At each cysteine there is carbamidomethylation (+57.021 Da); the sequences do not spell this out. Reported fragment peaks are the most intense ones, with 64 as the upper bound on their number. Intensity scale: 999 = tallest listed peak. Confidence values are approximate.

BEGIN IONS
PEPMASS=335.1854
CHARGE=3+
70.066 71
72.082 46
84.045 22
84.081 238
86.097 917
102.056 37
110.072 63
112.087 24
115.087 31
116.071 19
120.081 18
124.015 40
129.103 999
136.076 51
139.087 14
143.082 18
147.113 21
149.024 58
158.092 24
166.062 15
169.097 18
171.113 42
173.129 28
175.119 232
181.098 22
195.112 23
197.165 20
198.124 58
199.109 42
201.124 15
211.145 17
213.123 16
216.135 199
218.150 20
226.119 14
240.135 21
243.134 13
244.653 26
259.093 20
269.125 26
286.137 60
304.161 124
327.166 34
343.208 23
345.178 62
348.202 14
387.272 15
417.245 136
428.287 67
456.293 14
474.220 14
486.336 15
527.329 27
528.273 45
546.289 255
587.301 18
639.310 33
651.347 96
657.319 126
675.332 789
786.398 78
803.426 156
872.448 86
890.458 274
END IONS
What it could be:
- LSKEEIER (prob. 99%)
Mods: none
Chemical formula: C42H74N12O16
Monoisotopic mass: 1002.5346 Da
Precursor error: -0.2 ppm
Matched intensity: 65%
Protein match: Heat shock protein 70 (SMACR_08900, A0A8S8ZGZ7)
Species: Sordaria macrospora
Stretches of unproven order: none
Peak assignments: 175.119 is y1 | 304.161 is y2 | 417.245 is y3 | 546.289 is y4 | 675.332 is y5 | 803.426 is y6 | 890.458 is y7 | 201.124 is b2 | 587.301 is b5 | 158.092 is y1-NH3 | 528.273 is y4-H2O | 657.319 is y5-H2O | 786.398 is y6-NH3 | 872.448 is y7-H2O | 173.129 is a2 | 198.124 is int SK-H2O | 216.135 is int SK | 243.134 is int EI | 259.093 is int EE | 327.166 is int SKE-H2O | 345.178 is int SKE | 474.220 is int SKEE | 84.045 is immonium E-H2O | 84.081 is immonium K-NH3 | 86.097 is immonium L/I | 102.056 is immonium E | 112.087 is immonium R-NH3

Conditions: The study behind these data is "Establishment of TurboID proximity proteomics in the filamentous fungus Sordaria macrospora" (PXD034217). Biological source: Sordaria macrospora. The sample: material: mycelium; medium: Sordaria Westergaard's medium with 50 nM biotin and 40 mg/L arginine; time: 4 days growth; treatment: biotin boost 10 µM, 30 min; extract: biotin affinity purification (Strep-Tactin). The enzyme used for digestion was trypsin. The experiment used Q Exactive HF as its mass spectrometer. Charge deconvolution was applied to those fragments whose charge was readable.